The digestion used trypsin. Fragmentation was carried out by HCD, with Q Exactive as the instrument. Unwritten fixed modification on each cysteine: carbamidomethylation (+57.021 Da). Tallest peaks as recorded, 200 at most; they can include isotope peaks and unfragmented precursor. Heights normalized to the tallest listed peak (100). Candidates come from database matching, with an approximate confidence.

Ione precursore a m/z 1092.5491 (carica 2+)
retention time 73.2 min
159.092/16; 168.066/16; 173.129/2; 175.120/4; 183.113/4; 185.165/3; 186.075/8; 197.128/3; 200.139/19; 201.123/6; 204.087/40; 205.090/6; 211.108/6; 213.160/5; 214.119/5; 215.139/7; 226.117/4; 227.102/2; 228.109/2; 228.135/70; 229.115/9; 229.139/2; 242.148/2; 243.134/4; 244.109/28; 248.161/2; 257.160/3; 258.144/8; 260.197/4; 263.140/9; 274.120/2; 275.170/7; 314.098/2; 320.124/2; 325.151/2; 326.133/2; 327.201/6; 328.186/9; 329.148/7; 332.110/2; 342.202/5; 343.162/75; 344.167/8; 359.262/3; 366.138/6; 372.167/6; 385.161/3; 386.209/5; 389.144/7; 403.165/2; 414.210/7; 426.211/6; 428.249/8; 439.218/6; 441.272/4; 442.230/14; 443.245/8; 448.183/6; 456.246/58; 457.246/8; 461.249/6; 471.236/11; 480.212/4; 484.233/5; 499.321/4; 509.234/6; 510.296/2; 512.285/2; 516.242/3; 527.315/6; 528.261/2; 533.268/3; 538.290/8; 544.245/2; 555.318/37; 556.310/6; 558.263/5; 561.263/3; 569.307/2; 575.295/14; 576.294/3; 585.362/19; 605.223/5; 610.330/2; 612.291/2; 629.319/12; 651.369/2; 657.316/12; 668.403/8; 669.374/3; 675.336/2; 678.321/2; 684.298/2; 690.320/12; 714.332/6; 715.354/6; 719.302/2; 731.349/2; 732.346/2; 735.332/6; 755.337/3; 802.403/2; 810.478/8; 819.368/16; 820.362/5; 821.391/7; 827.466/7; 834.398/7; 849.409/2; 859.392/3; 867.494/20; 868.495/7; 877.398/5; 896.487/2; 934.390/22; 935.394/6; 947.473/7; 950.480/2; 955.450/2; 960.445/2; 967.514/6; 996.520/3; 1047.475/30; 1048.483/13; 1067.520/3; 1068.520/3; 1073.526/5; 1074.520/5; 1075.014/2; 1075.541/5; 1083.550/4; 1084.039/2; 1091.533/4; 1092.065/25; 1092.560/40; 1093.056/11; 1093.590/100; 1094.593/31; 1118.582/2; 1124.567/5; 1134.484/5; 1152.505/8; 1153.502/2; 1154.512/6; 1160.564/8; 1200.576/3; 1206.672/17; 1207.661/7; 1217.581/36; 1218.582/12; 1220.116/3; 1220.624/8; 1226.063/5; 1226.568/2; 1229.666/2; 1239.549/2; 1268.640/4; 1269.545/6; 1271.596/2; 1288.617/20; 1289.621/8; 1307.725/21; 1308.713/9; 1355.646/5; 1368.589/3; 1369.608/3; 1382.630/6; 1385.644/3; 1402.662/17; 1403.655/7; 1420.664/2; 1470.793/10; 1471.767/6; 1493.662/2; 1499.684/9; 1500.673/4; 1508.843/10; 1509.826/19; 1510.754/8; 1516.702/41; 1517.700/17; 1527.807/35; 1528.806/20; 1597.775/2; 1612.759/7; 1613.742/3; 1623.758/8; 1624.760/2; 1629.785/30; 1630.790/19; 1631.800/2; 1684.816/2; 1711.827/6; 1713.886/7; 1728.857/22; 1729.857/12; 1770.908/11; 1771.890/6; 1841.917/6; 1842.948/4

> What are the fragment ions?
275.170: y2, 461.249: y3, 575.295: y4, 690.320: y5, 819.368: y6, 934.390: y7, 1047.475: y8, 1160.564: y9, 1217.581: y10, 1288.617: y11, 1402.662: y12, 1516.702: y13, 1629.785: y14, 1728.857: y15, 228.135: b2, 343.162: b3, 456.246: b4, 555.318: b5, 668.403: b6, 896.487: b8, 967.514: b9, 257.160: y2-H2O, 258.144: y2-NH3, 558.263: y4-NH3, 1271.596: y11-NH3, 1385.644: y12-NH3, 1499.684: y13-NH3, 1612.759: y14-NH3, 1711.827: y15-NH3, 211.108: b2-NH3, 325.151: b3-H2O, 326.133: b3-NH3, 439.218: b4-NH3, 538.290: b5-NH3, 651.369: b6-NH3, 200.139: a2, 428.249: a4, 868.495: a8, 1083.550: precursor-H2O++, 185.165: int. IV-CO, 213.160: int. IV, 242.148: int. AGI, 327.201: int. VIN, 328.186: int. DIV, 342.202: int. LDI, 441.272: int. LDIV, 159.092: imm W, 229.139: b2 M+1, 344.167: b3 M+1, 457.246: b4 M+1, 576.294: y4 M+1, 935.394: y7 M+1, 1048.483: y8 M+1, 1218.582: y10 M+1, 1289.621: y11 M+1, 1403.655: y12 M+1, 1517.700: y13 M+1, 1630.790: y14 M+1, 1631.800: y14 M+2, 1729.857: y15 M+1

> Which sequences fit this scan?
NLDIVINNAGILDEDNWQK
Assignment confidence: very strong, 99%
Close rivals: none close

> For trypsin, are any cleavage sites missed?
None.

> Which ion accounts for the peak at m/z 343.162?
That's b3 at m/z 343.162, in other words the first 3 residues (NLD), charge 1+.

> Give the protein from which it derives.
Uncharacterized protein (PSYICH_LOCUS13008, A0A9P0GJU6), residues 85 to 103.

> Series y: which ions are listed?
y2, y3, y4, y5, y6, y7, y8, y9, y10, y11, y12, y13, y14 and y15.